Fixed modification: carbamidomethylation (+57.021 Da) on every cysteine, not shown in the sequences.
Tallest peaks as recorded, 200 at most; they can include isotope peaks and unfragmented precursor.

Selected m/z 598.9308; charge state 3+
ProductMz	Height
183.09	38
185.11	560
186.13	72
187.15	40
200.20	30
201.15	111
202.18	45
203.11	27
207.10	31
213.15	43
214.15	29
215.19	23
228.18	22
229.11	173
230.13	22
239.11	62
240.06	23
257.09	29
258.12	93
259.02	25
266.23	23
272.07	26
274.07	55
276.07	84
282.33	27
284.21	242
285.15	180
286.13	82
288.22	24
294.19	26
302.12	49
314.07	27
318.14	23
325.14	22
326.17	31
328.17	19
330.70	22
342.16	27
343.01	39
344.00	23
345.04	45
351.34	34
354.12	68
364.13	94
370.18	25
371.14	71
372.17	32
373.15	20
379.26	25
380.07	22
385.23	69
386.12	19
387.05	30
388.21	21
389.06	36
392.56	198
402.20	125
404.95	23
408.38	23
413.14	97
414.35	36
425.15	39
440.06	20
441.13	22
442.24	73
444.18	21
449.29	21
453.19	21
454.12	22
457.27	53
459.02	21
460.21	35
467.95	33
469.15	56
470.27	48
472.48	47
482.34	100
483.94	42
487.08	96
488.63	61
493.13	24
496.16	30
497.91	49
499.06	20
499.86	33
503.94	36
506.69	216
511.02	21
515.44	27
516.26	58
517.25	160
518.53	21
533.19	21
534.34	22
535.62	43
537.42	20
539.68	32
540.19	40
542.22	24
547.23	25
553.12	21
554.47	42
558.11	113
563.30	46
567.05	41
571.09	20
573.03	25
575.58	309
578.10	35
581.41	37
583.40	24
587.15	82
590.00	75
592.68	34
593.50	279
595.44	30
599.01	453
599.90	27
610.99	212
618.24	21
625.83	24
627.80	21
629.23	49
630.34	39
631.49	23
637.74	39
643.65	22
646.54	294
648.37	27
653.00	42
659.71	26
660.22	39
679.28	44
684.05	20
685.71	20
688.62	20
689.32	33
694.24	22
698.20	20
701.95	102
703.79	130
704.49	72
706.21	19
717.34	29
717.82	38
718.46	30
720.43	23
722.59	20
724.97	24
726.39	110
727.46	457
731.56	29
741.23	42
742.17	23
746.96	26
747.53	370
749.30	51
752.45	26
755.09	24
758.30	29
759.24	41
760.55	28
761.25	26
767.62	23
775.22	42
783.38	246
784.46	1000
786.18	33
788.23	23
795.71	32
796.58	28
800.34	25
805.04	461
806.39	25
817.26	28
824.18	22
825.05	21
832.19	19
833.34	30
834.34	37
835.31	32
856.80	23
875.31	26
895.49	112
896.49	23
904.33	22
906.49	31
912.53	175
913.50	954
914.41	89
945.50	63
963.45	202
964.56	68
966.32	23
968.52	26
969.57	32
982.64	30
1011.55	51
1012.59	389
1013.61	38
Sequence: WDSDAAWGMDRVEEK (prob. 98%)
Elemental formula: C77H111N21O27S
Share of listed intensity explained: 12%
Bonds covered: 4 of 14
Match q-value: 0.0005
Source protein: ADP-ribosylation factor GTPase-activating protein 2 (Arfgap2, Q99K28)
Residues: 372-386
Order not shown by the fragments: S3-A5, A6-W7, G8-K15
Explained peaks: 482.34 is y8 2+, 610.99 is y10 2+, 747.53 is y13 2+, 805.04 is y14 2+, 284.21 is b2-H2O, 575.58 is y9 2+ or b5

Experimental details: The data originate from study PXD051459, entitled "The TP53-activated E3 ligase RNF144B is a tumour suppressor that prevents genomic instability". Taxonomy: Mus musculus. Sample conditions: material: oncogene-expressing (E1A, HRas G12V) mouse embryonic fibroblasts; genotype: control shRNA (Renilla); medium: DMEM with 10% FBS. The protein sample was treated with trypsin for digestion. Data were collected with HCD fragmentation on Orbitrap Eclipse. Fragments were measured at unit resolution, so match them within 0.5 m/z.